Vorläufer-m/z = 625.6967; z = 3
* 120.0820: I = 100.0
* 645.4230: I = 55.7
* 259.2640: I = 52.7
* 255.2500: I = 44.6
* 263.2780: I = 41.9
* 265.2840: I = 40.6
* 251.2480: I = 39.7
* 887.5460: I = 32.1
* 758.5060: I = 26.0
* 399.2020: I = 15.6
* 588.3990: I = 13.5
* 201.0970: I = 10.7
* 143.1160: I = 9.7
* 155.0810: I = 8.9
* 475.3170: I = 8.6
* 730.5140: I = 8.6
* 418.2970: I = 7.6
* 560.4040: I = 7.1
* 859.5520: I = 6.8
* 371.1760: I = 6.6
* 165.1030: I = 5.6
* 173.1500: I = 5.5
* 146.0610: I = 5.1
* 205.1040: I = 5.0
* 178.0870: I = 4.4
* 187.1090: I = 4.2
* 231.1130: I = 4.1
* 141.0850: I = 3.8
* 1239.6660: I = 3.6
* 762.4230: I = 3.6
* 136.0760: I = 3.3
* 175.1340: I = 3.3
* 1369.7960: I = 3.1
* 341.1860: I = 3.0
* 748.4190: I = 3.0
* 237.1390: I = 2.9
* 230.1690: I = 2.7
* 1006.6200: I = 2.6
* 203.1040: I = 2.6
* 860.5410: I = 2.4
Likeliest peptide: [TMTpro]-SLQEVLSEFSK[TMTpro]
Reliability: 50%
Could also be: none found
Neutral mass: 1874.068 Da
Fragment assignments:
120.0820  immonium F
762.4230  b4

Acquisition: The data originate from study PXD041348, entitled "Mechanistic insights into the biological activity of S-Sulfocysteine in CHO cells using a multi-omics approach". Taxon: Cricetulus griseus. Recorded for this sample: run type: fraction series; strain: CHO-K1 GS; material: cells; extract: tryptic peptides, high pH reversed-phase fraction; fraction: fraction 3. Proteins were subjected to digestion with trypsin. Recorded on timsTOF Pro.